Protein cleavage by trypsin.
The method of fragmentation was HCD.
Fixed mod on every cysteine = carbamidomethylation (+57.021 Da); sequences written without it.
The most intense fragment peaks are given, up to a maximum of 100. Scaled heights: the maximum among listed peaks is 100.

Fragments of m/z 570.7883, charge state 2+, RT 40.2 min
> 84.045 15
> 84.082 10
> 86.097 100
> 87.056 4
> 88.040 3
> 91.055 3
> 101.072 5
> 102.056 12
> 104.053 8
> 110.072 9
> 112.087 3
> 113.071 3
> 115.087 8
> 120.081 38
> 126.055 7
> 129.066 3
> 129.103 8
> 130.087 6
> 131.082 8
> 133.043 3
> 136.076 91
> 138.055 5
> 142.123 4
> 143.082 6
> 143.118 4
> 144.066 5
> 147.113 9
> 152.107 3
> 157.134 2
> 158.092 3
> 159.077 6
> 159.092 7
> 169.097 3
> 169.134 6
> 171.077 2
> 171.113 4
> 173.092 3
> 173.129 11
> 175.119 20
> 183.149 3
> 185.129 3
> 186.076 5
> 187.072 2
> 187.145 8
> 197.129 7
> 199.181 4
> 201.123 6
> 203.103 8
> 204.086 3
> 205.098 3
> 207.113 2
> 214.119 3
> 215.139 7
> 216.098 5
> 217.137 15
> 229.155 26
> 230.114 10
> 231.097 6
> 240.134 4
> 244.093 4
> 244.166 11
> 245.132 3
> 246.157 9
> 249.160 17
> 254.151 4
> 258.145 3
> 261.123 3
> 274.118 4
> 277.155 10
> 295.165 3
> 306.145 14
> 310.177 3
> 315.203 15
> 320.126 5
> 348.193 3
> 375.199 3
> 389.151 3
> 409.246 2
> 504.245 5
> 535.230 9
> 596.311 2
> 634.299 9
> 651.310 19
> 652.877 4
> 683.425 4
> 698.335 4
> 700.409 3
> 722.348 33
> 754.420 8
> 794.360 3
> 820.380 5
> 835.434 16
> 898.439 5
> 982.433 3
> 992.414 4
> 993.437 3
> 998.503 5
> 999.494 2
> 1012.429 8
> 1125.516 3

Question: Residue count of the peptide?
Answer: Residue count: 10.

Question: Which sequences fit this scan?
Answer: AAYLAFEEAR
ID confidence: secure, 99%

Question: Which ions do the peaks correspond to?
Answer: 86.097 [L/I immonium], 136.076 [Y immonium], 120.081 [F immonium], 722.348 [y6], 175.119 [y1], 651.310 [y5], 249.160 [internal YL-CO], 835.434 [y7], 84.045 [E-H2O immonium], 306.145 [b3], 102.056 [E immonium], 277.155 [internal YL], 246.157 [y2], 115.087 [a2], 143.082 [b2], 504.245 [y4], 998.503 [y8], 112.087 [R-NH3 immonium], 158.092 [y1-NH3], 348.193 [internal AYL], 375.199 [y3], 185.129 [internal LA], 157.134 [internal LA-CO]

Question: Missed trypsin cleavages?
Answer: None.

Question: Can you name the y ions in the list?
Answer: y1, y2, y3, y4, y5, y6, y7 and y8.

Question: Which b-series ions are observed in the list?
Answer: b2 and b3.